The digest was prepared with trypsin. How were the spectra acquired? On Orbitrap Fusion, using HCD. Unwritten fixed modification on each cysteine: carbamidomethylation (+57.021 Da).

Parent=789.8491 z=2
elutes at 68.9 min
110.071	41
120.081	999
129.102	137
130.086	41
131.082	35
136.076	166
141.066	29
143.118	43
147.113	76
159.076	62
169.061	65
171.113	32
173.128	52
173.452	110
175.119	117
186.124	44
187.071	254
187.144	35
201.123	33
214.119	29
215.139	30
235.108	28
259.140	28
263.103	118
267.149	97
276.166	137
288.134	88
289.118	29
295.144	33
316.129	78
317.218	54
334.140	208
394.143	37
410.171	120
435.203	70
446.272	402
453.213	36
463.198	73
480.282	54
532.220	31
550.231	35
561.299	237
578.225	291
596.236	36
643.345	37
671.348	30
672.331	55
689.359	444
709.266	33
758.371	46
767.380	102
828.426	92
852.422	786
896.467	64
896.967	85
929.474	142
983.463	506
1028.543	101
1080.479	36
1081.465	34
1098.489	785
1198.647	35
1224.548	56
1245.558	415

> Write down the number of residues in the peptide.
Length: 13 residues.

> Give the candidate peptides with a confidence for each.
EGFFDMYQDGITR (prob. 99%)

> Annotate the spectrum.
120.081 -> immonium F, 852.422 -> y7, 1098.489 -> y9, 983.463 -> y8, 689.359 -> y6, 1245.558 -> y10, 446.272 -> y4, 578.225 -> b5-H2O, 187.071 -> b2, 561.299 -> y5, 334.140 -> b3, 136.076 -> immonium Y, 276.166 -> y2, 410.171 -> int. FFD, 263.103 -> int. FD, 175.119 -> y1, 267.149 -> int. FF-CO, 316.129 -> b3-H2O, 463.198 -> b4-H2O, 169.061 -> b2-H2O, 159.076 -> a2, 672.331 -> y6-NH3, 143.118 -> int. GI-CO, 394.143 -> int. FDM, 1080.479 -> y9-H2O, 596.236 -> b5, 187.144 -> int. IT-CO, 1081.465 -> y9-NH3, 709.266 -> b6-H2O, 295.144 -> int. FF, 171.113 -> int. GI, 215.139 -> int. IT, 671.348 -> y6-H2O, 259.140 -> y2-NH3, 235.108 -> int. FD-CO

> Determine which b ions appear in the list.
b2, b3 and b5.

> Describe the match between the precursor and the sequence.
The m/z should be 789.8483 in theory, so the error is +1.0 ppm.